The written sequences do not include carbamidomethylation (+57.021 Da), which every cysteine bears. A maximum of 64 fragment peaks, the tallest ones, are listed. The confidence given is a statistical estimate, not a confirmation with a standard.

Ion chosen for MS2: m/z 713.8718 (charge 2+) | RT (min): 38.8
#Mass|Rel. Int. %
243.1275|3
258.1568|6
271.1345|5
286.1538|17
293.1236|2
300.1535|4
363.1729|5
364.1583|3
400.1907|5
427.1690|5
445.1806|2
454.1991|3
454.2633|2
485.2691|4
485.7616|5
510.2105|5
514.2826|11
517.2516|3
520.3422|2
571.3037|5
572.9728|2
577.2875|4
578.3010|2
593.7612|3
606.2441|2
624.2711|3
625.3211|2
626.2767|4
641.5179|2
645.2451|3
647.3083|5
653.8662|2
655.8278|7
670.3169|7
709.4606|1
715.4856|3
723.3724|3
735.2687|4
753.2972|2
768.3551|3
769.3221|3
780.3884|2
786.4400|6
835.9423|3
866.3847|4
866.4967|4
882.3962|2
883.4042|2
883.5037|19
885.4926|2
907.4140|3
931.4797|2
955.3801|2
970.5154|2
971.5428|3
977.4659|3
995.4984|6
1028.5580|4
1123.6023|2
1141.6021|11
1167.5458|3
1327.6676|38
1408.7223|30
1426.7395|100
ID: VWNGSPHEFLIK (very high)
Molecular formula: C68H99N17O17 | Calculated mass: 1425.7405 Da | Precursor error: -8.0 ppm | Intensity explained: 61%
Peak identities: [(258.1568, "a2"), (286.1538, "b2"), (364.1583, "int(PHE)"), (400.1907, "b3"), (445.1806, "int(WNGS)"), (454.1991, "b8^2+"), (485.7616, "y8^2+"), (514.2826, "y9^2+"), (520.3422, "y4"), (571.3037, "y10^2+"), (624.2711, "b6-17"), (655.8278, "y11-17^2+"), (786.4400, "y6"), (883.5037, "y7"), (907.4140, "b8"), (970.5154, "y8"), (1123.6023, "y10-18"), (1141.6021, "y10"), (1167.5458, "b10"), (1327.6676, "y11"), (1426.7395, "precursor")]

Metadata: Digestion of the proteins employed trypsin.